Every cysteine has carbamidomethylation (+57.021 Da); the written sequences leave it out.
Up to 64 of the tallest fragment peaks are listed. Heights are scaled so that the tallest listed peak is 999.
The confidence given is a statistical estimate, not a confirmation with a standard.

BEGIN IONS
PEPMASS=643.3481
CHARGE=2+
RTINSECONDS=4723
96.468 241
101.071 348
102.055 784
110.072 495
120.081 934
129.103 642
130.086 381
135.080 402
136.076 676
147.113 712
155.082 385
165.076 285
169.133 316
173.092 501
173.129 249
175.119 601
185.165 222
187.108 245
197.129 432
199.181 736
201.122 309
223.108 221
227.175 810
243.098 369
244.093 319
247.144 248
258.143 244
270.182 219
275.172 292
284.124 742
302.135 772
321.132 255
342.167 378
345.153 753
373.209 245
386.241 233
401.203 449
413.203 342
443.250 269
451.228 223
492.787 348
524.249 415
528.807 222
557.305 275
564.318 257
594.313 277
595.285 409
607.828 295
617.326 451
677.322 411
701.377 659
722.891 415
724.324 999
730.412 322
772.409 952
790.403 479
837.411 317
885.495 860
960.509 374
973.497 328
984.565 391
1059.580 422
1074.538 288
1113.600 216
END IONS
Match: ATEVLAHLFER
Posterior probability: 99%
Alternative assignments: none
Chemical formula: C58H92N16O17 | Monoisotopic mass: 1284.6826 Da | Backbone bonds with an ion: 9 of 10 | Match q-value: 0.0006 | Organism: Pristionchus pacificus | Residues the ladder does not order: F9-E10
Identified fragments:
- 175.12: y1
- 451.23: y3
- 564.32: y4
- 701.38: y5
- 772.41: y6
- 885.50: y7
- 443.25: y7++
- 984.57: y8
- 492.79: y8++
- 1113.60: y9
- 557.31: y9++
- 607.83: y10++
- 173.09: b2
- 302.14: b3
- 401.20: b4
- 155.08: b2-H2O
- 284.12: b3-H2O
- 373.21: a4
- 102.06: E immonium
- 110.07: H immonium
- 120.08: F immonium

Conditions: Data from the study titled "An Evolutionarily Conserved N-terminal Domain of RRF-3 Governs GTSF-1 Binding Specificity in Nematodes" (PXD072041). Species in the dataset: Caenorhabditis briggsae and Pristionchus pacificus. Recorded for this sample: material: whole animals (gravid adults); genotype: wild type; treatment: IgG control (rabbit IgG); time: adult; extract: immunoprecipitation. Proteolytic enzyme: trypsin. These are HCD spectra acquired on Q Exactive Plus.